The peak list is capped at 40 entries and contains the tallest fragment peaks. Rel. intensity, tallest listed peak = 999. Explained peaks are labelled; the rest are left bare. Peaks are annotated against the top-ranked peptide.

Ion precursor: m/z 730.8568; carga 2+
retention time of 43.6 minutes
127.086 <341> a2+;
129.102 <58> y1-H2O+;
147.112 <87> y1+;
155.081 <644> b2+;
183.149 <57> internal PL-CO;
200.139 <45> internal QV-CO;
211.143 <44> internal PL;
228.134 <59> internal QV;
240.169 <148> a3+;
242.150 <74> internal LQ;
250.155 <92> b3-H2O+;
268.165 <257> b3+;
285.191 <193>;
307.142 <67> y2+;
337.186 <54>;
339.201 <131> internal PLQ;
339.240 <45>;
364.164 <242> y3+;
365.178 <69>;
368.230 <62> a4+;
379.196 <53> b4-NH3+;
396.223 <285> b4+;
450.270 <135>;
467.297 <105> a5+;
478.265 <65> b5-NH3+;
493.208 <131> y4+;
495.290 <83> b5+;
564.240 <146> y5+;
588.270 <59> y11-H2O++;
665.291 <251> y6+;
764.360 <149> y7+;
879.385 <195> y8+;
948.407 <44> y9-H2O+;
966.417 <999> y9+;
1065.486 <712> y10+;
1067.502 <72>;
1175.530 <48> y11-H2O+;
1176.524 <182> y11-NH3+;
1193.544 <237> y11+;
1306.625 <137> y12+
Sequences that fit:
* GPLQVSDVTAEGC(cam)K (0.99)
Modifications: carbamidomethylation on C13 | Elemental formula: C60H101N17O23S | Calculated mass: 1459.6977 Da | Mass error: +0.9 ppm | Neutral mass: 1459.699 Da | Residues the ladder does not order: G1-P2

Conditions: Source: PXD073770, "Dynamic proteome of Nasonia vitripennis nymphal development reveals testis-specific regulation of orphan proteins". The sample analysed here came from Nasonia vitripennis. Digested with trypsin. Instrument used: Q Exactive HF.